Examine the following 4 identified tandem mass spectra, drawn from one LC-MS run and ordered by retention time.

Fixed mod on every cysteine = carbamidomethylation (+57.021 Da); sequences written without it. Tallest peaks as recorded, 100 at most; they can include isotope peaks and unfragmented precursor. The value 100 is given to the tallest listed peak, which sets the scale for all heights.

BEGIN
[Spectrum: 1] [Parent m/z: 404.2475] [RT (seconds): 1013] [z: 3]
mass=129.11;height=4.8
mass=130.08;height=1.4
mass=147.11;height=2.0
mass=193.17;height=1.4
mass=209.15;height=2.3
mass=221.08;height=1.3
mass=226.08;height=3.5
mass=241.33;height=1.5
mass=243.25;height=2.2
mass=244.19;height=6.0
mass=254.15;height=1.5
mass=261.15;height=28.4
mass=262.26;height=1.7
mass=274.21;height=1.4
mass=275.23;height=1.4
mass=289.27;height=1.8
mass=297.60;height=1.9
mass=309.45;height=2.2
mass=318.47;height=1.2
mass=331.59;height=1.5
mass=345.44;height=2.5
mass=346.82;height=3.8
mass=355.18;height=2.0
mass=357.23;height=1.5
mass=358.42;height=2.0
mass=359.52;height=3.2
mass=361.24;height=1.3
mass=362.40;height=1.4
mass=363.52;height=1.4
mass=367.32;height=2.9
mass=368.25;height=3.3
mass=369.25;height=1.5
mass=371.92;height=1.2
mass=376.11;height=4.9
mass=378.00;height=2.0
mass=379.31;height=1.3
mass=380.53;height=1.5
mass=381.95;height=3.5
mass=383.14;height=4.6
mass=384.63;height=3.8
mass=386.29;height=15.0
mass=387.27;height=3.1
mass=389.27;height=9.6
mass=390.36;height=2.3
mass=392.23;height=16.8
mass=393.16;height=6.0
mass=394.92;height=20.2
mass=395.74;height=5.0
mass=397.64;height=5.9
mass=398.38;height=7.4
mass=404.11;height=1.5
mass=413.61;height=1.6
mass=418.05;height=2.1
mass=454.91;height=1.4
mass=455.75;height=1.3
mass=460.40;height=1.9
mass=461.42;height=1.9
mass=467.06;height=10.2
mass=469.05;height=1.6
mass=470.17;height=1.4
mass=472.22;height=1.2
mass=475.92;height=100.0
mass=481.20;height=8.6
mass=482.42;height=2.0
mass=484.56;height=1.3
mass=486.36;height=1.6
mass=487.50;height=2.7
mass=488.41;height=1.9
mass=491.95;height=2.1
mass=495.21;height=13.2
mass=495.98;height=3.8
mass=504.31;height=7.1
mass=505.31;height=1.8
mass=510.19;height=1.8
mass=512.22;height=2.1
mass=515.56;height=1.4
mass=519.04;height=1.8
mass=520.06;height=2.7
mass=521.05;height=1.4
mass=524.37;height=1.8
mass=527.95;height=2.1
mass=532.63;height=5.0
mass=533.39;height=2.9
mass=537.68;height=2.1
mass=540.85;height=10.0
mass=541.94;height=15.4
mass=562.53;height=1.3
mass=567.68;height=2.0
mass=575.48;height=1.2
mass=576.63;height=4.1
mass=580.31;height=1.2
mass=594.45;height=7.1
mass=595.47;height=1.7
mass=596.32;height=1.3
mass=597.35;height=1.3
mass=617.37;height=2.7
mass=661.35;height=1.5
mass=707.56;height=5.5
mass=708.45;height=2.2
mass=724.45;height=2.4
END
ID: RPINLLKDNK (confidence 0.99)
Matched intensity: 40% | Residues whose order the peaks leave open: P2-I3
Matched peaks: 147.11 = y1, 261.15 = y2, 367.32 = b3, 376.11 = y3, 467.06 = b8-H2O^2, 475.92 = b8^2, 481.20 = b4, 504.31 = y4, 505.31 = y4 M+1, 527.95 = y9^2, 594.45 = b5, 595.47 = b5 M+1, 617.37 = y5, 707.56 = b6, 708.45 = b6 M+1

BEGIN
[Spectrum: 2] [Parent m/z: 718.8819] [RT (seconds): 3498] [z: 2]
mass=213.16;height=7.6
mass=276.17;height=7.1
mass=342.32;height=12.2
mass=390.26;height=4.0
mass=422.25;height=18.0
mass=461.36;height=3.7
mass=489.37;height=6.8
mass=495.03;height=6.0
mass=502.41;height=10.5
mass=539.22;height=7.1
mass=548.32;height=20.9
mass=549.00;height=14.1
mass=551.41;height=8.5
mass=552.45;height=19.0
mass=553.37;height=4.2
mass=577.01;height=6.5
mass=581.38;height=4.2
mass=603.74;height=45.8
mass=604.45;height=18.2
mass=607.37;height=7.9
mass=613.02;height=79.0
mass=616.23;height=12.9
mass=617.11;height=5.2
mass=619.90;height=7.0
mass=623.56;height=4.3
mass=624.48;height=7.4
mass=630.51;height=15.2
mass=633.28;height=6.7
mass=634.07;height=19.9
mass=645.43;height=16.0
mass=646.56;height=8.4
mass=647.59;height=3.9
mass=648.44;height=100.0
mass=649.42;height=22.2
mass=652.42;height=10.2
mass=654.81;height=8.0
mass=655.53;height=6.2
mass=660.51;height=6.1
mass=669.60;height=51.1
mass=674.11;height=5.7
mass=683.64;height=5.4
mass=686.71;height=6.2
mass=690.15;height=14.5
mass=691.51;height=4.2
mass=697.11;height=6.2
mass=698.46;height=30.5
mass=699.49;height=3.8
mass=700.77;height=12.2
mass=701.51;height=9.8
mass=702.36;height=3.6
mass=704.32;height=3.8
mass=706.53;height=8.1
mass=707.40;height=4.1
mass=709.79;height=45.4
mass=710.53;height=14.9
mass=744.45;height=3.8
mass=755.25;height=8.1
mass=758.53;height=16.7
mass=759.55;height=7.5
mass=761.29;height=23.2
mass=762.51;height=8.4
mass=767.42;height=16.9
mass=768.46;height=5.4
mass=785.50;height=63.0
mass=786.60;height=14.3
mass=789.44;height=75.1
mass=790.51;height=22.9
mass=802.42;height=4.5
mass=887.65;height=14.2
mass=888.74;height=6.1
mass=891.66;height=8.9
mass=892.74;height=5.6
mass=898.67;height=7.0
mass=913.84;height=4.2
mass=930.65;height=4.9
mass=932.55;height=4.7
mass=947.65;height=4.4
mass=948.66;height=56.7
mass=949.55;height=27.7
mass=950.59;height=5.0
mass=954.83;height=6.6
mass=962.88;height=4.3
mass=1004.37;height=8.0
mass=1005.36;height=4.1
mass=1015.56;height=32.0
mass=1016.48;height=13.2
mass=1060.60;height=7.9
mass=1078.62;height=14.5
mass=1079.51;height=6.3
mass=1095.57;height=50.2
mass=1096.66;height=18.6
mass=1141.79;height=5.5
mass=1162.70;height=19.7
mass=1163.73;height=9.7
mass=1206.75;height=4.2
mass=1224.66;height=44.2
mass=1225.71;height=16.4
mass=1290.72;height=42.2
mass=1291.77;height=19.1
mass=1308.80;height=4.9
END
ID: VLEFYHPEFKK (confidence 0.99)
Matched intensity: 61% | Residues whose order the peaks leave open: none
Matched peaks: 213.16 = b2, 342.32 = b3, 422.25 = y3, 461.36 = a4, 489.37 = b4, 548.32 = y8^2, 551.41 = y4, 613.02 = y9^2, 630.51 = y5-H2O, 648.44 = y5, 649.42 = y5 M+1, 652.42 = b5, 669.60 = y10^2, 709.79 = precursor-H2O^2, 785.50 = y6, 786.60 = y6 M+1, 789.44 = b6, 790.51 = b6 M+1, 948.66 = y7, 949.55 = y7 M+1, 1015.56 = b8, 1016.48 = b8 M+1, 1078.62 = y8-NH3, 1079.51 = y8-NH3 M+1, 1095.57 = y8, 1096.66 = y8 M+1, 1162.70 = b9, 1163.73 = b9 M+1, 1206.75 = y9-H2O, 1224.66 = y9, 1225.71 = y9 M+1, 1290.72 = b10, 1291.77 = b10 M+1

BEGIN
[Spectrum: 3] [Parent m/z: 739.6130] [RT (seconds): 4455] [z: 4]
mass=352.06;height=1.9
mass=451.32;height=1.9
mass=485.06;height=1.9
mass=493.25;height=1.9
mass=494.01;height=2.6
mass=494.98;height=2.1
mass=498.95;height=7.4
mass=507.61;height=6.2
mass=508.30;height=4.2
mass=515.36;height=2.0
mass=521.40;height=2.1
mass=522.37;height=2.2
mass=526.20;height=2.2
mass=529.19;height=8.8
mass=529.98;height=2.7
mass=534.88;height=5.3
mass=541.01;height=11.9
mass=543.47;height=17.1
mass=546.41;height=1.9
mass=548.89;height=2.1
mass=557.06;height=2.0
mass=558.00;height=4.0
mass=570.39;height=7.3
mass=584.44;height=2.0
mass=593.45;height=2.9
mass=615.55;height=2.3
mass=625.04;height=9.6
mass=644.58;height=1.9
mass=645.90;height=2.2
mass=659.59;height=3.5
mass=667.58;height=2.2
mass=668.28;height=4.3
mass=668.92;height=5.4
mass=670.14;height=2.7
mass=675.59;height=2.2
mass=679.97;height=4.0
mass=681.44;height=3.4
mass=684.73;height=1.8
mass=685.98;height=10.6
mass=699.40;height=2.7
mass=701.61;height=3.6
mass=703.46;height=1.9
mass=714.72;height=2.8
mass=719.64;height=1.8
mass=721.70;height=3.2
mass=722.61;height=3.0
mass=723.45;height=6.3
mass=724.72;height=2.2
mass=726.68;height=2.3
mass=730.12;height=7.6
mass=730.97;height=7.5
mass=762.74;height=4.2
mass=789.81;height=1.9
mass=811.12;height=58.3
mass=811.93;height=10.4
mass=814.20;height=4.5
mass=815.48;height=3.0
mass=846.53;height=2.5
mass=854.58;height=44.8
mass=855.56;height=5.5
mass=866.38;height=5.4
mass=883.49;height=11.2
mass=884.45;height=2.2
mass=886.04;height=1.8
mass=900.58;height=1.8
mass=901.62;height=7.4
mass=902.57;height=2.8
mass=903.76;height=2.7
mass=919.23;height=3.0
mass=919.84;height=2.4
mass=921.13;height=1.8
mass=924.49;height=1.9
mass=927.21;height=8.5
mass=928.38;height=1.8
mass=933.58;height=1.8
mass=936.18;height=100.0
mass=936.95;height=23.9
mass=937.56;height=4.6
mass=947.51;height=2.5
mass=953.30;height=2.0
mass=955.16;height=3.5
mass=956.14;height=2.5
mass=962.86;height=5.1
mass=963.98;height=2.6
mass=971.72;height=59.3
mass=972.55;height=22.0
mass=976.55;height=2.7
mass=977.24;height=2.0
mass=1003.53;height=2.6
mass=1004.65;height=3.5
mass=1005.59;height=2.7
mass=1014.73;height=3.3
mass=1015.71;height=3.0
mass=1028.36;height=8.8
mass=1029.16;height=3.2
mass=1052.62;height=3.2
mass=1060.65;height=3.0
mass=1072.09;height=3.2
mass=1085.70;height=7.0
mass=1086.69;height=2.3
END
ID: VTNKEELSLAYSPGVAEPCKDIYEDK (confidence 0.99)
Matched intensity: 52% | Residues whose order the peaks leave open: V1-S8, P13-K26
Matched peaks: 541.01 = y14^3, 543.47 = b10^2, 625.04 = b11^2, 685.98 = y18^3, 811.12 = y14^2, 854.58 = y15^2, 883.49 = b8-H2O, 927.21 = y16-H2O^2, 936.18 = y16^2, 971.72 = y17^2, 1028.36 = y18^2, 1085.70 = b10, 1086.69 = b10 M+1

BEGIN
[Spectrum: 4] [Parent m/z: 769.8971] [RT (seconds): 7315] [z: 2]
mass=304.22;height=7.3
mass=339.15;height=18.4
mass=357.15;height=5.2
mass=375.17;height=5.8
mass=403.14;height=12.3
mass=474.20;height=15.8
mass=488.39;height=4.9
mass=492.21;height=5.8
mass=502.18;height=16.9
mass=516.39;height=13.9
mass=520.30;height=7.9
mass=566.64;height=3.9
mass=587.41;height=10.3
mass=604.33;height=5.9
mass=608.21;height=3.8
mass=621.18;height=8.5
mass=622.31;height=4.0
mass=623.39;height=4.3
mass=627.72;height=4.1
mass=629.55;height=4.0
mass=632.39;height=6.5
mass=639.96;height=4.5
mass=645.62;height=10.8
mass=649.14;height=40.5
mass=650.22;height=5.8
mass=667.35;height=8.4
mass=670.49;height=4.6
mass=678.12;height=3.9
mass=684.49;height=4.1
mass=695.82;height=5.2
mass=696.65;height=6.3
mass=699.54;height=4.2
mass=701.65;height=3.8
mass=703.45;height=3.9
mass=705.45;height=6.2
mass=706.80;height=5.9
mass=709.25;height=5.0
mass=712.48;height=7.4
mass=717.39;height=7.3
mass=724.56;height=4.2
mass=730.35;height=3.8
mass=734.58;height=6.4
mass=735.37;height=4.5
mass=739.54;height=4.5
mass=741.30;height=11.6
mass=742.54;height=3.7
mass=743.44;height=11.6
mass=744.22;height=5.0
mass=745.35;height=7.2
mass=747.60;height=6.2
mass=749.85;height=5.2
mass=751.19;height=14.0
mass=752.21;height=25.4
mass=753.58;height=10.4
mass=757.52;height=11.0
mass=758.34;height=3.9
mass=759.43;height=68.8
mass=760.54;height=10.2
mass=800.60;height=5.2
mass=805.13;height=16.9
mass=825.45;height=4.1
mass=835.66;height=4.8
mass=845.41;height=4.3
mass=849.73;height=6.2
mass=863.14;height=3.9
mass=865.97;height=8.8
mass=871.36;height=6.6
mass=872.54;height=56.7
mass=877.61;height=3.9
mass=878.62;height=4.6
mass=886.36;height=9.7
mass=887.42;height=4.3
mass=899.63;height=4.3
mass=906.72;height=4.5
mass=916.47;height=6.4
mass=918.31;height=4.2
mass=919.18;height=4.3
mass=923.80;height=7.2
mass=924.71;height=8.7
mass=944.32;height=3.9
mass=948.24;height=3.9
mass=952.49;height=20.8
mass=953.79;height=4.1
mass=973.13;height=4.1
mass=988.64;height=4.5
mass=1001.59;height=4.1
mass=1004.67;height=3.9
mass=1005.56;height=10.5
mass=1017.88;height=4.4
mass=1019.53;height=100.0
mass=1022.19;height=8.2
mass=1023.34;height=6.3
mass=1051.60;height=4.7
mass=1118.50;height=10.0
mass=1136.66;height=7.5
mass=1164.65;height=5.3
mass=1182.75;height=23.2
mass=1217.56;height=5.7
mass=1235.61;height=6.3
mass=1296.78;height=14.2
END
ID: ELNYFINELVER (confidence 0.99)
Matched intensity: 48% | Residues whose order the peaks leave open: E1-L2, E11-R12
Matched peaks: 304.22 = y2, 339.15 = b3-H2O, 357.15 = b3, 403.14 = y3, 492.21 = a4, 502.18 = b4-H2O, 516.39 = y4, 520.30 = b4, 645.62 = y5, 649.14 = y10^2, 667.35 = b5, 759.43 = y6, 760.54 = y6 M+1, 872.54 = y7, 1001.59 = y8-H2O, 1005.56 = b8-H2O, 1019.53 = y8, 1118.50 = b9-H2O, 1136.66 = b9, 1164.65 = y9-H2O, 1182.75 = y9, 1235.61 = b10, 1296.78 = y10

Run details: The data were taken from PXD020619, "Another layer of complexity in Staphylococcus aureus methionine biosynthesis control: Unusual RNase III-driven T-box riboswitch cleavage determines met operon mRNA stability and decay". Source organism: Staphylococcus aureus subsp. aureus str. Newman. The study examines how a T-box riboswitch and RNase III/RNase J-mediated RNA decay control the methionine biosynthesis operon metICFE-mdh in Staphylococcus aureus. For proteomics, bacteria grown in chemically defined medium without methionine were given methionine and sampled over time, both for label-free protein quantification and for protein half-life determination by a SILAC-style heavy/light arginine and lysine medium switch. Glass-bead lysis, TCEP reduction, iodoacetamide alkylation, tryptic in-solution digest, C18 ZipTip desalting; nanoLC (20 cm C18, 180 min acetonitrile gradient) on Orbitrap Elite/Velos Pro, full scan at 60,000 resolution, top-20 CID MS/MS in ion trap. Protein digestion was performed with trypsin. The spectra were recorded with CID fragmentation. MS2 resolution: low (0.5 m/z tolerance).